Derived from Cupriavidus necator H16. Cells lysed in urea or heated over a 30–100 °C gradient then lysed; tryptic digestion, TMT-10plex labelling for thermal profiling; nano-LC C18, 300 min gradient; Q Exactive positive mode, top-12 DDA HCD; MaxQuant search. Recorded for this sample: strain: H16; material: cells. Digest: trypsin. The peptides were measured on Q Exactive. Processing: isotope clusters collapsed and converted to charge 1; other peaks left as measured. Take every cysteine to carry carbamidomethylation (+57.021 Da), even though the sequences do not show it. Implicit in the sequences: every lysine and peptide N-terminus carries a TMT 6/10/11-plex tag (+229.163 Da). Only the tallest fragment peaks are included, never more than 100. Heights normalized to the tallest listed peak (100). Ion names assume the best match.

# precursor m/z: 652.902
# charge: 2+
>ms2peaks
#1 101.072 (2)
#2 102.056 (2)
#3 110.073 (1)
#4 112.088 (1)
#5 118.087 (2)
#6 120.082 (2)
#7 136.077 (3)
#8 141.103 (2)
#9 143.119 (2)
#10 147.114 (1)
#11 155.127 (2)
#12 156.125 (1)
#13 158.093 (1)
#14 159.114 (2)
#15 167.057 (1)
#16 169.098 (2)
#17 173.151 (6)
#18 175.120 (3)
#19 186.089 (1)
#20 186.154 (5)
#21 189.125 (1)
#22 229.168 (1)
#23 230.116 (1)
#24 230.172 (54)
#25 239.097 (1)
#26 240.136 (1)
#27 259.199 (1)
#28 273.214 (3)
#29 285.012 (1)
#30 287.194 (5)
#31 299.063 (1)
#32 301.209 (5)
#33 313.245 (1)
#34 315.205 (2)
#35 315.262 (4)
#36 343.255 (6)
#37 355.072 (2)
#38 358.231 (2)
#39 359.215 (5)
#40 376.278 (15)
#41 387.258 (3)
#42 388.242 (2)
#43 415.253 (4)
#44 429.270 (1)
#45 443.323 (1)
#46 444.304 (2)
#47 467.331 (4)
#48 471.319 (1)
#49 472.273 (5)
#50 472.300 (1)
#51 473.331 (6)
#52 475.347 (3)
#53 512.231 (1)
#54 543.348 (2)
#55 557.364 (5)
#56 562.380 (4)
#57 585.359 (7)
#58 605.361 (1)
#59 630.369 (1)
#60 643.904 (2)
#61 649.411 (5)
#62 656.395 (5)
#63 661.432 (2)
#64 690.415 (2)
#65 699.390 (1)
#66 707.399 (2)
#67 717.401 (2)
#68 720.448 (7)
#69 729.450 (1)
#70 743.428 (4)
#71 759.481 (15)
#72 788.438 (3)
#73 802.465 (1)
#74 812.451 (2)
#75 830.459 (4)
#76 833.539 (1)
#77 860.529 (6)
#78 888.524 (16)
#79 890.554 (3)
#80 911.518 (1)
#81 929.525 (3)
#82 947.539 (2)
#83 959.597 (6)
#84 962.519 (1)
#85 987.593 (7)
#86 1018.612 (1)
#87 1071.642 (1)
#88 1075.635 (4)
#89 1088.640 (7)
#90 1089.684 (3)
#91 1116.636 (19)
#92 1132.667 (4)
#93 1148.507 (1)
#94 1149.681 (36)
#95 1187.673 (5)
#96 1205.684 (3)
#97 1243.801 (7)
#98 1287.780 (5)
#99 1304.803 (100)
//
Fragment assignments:
y_1: 376.278
y_2: 475.347
y_3: 562.380
y_4: 649.411
y_5: 720.448
y_6: 833.539
y_7: 890.554
y_8: 1018.612
b_1: 287.194
b_2: 415.253
b_3: 472.273
b_4: 585.359
b_5: 656.395
b_6: 743.428
b_7: 830.459
b_8: 929.525
b_7-H2O: 812.451
b_8-H2O: 911.518
a_1: 259.199
a_2: 387.258
a_4: 557.364
a_7: 802.465
parent-H2O^2: 643.904
parent: 1304.803
Q immonium: 101.072
intact tag: 230.172
Peptide: GQGIASSVK
Assignment confidence: 99%
PTMs: only the fixed ones | Calculated mass: 1303.7865 Da | Intensity explained: 48% | Specificity: one end was not made by the enzyme | Stretches of unproven order: none